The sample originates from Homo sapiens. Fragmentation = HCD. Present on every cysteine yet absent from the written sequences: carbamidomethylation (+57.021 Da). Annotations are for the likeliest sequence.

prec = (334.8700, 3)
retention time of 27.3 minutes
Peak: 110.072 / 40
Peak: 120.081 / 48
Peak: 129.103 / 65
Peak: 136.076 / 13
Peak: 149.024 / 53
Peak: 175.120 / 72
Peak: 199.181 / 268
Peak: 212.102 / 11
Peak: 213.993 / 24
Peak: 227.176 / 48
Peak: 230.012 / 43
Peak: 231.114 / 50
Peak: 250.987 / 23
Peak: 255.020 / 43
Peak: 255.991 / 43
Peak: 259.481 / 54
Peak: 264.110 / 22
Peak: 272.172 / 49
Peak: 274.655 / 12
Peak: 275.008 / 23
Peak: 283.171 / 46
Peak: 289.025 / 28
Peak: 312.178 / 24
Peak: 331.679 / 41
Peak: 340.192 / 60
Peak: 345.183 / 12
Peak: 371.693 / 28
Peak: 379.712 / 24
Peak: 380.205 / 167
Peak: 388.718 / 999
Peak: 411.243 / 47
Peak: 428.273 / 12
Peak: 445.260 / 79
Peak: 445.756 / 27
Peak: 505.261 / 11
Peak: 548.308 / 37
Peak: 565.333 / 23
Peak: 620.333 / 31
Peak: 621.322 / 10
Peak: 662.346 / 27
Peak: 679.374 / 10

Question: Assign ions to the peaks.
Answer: y1 +R at 175.12; y2 +P at 272.17; y3 +R at 428.27; y4 +H at 565.33; y4++ at 283.17; y5 +N at 679.37; y5++ at 340.19; y6++ +P at 388.72; y6+++ at 259.48; y7++ +L at 445.26; b2 +LL at 227.18; y3-NH3 at 411.24; y4-NH3 at 548.31; y4-NH3++ at 274.66; y5-NH3 at 662.35; y5-NH3++ at 331.68; y6-NH3++ at 380.21; a2 at 199.18; internal-PN at 212.10; internal-PNHR at 505.26; immonium H at 110.07

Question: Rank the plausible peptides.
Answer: LLPNHRPR
Reliability: high, 99%